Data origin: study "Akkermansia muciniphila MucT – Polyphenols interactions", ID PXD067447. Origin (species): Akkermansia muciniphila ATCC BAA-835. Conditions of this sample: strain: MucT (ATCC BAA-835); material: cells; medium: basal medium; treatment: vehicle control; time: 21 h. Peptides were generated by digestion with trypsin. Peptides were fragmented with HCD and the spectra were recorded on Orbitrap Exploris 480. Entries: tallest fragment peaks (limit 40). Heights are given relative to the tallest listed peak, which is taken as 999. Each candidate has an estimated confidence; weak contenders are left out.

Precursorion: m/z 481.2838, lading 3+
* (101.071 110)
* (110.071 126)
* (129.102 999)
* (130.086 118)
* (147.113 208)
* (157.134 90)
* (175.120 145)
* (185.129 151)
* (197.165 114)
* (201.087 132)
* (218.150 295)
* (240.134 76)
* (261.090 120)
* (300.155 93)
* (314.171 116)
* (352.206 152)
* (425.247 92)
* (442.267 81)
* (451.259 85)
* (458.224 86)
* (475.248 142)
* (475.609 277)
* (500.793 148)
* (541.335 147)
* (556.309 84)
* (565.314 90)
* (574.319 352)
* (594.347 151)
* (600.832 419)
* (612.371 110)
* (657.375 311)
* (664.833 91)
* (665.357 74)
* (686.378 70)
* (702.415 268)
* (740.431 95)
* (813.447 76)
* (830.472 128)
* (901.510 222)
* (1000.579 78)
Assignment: KLAEVAQKVQEAK
Certainty: 99%
Mods: none; Chemical formula: C63H112N18O20; Backbone bonds with an ion: 11 of 12; Taxon: Akkermansia muciniphila; Measured neutral mass: 1440.830 Da
Fragment matches:
| m/z | ion |
|---|---|
| 129.102 | y1-H2O |
| 600.832 | y11++ |
| 574.319 | y5 |
| 657.375 | y12++ |
| 218.150 | y2 |
| 475.609 | prec-NH3+++ |
| 702.415 | y6 |
| 901.510 | y8 |
| 147.113 | y1 |
| 185.129 | int. LA |
| 500.793 | y9++ |
| 541.335 | b5 |
| 475.248 | y4 |
| 201.087 | int. AE |
| 830.472 | y7 |
| 130.086 | y1-NH3 |
| 314.171 | int. LAE |
| 612.371 | b6 |
| 101.071 | imm Q |
| 740.431 | b7 |
| 300.155 | int. AEV |
| 565.314 | y10++ |
| 157.134 | int. LA-CO |
| 458.224 | y4-NH3 |
| 451.259 | y8++ |
| 556.309 | y5-H2O |
| 442.267 | b4 |
| 1000.579 | y9 |
| 813.447 | y7-NH3 |